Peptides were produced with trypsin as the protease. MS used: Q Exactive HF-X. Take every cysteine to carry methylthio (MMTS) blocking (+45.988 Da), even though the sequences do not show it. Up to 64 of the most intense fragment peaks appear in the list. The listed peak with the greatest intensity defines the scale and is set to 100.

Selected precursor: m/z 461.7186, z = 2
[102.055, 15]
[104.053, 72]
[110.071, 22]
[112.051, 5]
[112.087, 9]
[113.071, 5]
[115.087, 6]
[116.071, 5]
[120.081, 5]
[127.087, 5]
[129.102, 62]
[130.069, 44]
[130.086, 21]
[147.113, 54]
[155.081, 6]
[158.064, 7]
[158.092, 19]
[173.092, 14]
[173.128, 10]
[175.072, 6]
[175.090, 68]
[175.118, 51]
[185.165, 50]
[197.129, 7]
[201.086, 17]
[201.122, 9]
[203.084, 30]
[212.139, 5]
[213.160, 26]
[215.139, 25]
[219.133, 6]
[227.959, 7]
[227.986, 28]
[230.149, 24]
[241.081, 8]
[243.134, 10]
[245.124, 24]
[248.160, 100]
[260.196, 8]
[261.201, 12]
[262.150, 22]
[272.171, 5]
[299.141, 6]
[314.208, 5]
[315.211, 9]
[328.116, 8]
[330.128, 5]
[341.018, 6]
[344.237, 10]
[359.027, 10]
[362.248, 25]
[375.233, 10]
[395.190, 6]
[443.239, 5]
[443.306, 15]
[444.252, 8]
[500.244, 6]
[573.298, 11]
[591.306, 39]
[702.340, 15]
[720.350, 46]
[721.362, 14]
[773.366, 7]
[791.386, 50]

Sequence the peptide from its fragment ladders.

Precursor m/z = 461.7186, charge = 2+, neutral mass = 921.423 Da.

Take water plus a proton (19.018) as the start and read the y series from the C-terminus:
y1 175.118: +156.100 = R
y2 262.150: +87.032 = S
y3 375.233: +113.083 = L/I
y5 591.306: +216.073 = maybe D + T, or E + S; order not shown
y6 720.350: +129.044 = E
y7 791.386: +71.036 = A
From the last y ion up to MH+: 131.04 = M

Sequence with mass gaps: MAE<gap 216.073>LSR. Each L may be isoleucine.

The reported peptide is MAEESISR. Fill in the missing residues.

216.073 = ES (calculated 216.075)
Total: 921.423 Da calculated, 921.423 Da from the precursor.

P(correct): 99%
What each peak is: 102.055 [imm(E)], 104.053 [imm(M)], 112.087 [imm(R-NH3)], 158.092 [y1-NH3], 175.090 [a2], 175.118 [y1], 203.084 [b2], 245.124 [y2-NH3], 262.150 [y2], 330.128 [int(AEE)], 375.233 [y3], 444.252 [y4-H2O], 573.298 [y5-H2O], 591.306 [y5], 702.340 [y6-H2O], 720.350 [y6], 791.386 [y7]